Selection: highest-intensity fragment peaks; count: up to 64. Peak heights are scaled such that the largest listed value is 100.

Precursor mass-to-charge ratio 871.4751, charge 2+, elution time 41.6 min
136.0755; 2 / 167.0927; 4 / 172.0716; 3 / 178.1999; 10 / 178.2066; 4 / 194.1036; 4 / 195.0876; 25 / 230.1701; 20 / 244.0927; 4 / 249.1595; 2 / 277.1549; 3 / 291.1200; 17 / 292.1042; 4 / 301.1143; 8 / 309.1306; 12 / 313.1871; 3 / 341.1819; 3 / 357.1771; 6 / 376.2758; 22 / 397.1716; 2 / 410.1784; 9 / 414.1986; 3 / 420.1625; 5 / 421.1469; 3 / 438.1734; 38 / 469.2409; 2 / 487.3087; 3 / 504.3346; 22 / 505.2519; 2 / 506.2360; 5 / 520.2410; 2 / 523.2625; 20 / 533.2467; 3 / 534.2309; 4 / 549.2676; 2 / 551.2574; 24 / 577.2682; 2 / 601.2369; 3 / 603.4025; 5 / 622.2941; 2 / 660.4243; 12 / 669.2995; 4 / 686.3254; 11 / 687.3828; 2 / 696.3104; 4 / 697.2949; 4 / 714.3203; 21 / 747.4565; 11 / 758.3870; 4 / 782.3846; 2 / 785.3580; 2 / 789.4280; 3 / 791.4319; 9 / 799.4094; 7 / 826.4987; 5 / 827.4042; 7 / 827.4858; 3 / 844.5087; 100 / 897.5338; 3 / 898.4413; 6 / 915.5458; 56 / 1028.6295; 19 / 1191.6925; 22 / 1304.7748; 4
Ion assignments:
ion	m/z
y1	376.2758
y2	504.3346
y3	603.4025
y4	660.4243
y5	747.4565
y6	844.5087
y7	915.5458
y8	1028.6295
y9	1191.6925
y10	1304.7748
b2	195.0876
b3	309.1306
b4	438.1734
b5	551.2574
b6	714.3203
b7	827.4042
b8	898.4413
y2-NH3	487.3087
y6-H2O	826.4987
y6-NH3	827.4858
y7-H2O	897.5338
b3-H2O	291.1200
b3-NH3	292.1042
b4-H2O	420.1625
b4-NH3	421.1469
b5-H2O	533.2467
b5-NH3	534.2309
b6-H2O	696.3104
b6-NH3	697.2949
a2	167.0927
a4	410.1784
a5	523.2625
a6	686.3254
a7	799.4094
internal-GN	172.0716
internal-NE	244.0927
internal-IY-CO	249.1595
internal-IY	277.1549
internal-GNE	301.1143
internal-PSGV	341.1819
internal-NEI	357.1771
internal-GNEI	414.1986
internal-PSGVQ	469.2409
internal-NEIY	520.2410
imm Y	136.0755
intact tag	230.1701
Proposed peptide: HGNEIYIAPSGVQK(+229.16) (confidence 99%)
Mods: a TMT 6/10/11-plex tag on K14 | Chemical formula: C75[13C]4H125N20[15N]O23 | Share of listed intensity explained: 90% | Order not shown by the fragments: H1-G2

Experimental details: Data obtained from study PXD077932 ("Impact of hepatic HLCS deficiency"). The biological source of the sample is Mus musculus. Experimental condition: run type: fraction series; material: liver; genotype: Hlcs floxed; time: 24 h fasted; tmt mix: eGFP-injected control and iCre-injected Hlcs liver knockout; fraction: 18. Digestion was done with trypsin. Instrument and fragmentation method: Orbitrap Fusion Lumos, HCD.